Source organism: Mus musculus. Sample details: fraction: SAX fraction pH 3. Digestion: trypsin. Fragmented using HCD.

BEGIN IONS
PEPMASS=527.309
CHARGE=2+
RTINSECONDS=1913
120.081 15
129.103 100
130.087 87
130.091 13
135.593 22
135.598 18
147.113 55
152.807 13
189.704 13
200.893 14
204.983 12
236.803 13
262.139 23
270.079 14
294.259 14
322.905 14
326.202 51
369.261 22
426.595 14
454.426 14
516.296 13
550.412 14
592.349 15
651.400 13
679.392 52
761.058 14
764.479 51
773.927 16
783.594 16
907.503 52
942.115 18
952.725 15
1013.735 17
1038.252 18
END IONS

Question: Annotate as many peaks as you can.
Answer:
y1 +K 147.113
y2 +D 262.139
b3 +LVR 369.261
b5 +YF 679.392
b7 +LD 907.503
y1-H2O 129.103
y1-NH3 130.087
a5 651.400
imm F 120.081

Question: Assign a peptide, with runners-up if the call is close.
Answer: LVRYFLDK (0.95)

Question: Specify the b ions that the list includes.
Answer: b3, b5 and b7.

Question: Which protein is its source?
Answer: Branched-chain alpha-ketoacid dehydrogenase kinase (Bckdk, O55028), residues 185 to 192.